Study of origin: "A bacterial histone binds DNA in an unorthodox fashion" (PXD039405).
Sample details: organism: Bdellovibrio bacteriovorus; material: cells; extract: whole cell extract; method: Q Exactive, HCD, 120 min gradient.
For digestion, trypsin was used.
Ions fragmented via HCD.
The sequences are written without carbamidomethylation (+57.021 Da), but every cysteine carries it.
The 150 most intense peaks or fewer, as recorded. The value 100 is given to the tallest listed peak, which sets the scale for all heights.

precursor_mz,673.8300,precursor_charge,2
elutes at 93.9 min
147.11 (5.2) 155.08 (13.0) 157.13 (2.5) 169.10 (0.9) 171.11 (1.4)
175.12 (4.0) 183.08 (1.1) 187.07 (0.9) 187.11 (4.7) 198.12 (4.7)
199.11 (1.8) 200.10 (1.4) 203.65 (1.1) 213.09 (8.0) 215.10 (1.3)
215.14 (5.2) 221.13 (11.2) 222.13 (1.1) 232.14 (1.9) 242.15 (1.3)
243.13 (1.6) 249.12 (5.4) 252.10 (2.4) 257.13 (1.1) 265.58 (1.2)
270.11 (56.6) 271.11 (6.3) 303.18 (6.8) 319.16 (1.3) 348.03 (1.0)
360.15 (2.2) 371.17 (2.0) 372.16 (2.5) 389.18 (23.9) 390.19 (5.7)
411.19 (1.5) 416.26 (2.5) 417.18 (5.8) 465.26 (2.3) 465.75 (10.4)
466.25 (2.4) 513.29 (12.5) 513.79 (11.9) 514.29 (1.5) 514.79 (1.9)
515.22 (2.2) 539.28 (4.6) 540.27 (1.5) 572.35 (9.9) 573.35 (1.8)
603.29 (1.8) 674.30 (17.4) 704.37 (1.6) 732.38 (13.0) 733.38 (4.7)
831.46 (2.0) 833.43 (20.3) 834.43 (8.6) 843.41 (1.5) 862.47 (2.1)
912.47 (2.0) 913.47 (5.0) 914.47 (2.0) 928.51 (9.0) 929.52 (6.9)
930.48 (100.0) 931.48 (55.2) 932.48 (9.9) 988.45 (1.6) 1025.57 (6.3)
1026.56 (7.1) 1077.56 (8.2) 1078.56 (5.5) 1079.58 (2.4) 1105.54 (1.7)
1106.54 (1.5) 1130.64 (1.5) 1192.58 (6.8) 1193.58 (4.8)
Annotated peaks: 155.08 is b2; 171.11 is int PT-CO; 175.12 is y1; 199.11 is int PT; 213.09 is int PD; 232.14 is y2; 242.15 is int IAG; 252.10 is b3-H2O; 270.11 is b3; 271.11 is b3 iso1; 303.18 is y3; 360.15 is int PDF; 389.18 is a4; 390.19 is a4 iso1; 416.26 is y4; 417.18 is b4; 465.75 is y9++; 466.25 is y9++ iso1; 515.22 is int PTCGV; 539.28 is y10++; 572.35 is y6; 573.35 is y6 iso1; 732.38 is y7; 733.38 is y7 iso1; 833.43 is y8; 834.43 is y8 iso1; 912.47 is y9-H2O; 930.48 is y9; 931.48 is y9 iso1; 932.48 is y9 iso2; 1077.56 is y10; 1078.56 is y10 iso1; 1192.58 is y11; 1193.58 is y11 iso1
Proposed peptides: {"GPDFPTCGVIAGR": "secure, 99%"}
Modifications: only the fixed ones
Molecular formula: C58H91N17O18S
Error: +0.4 ppm
Bonds covered: 10 of 12
Protein: DNA gyrase subunit A (gyrA, Q6MRR7)
Protein's organism: Bdellovibrio bacteriovorus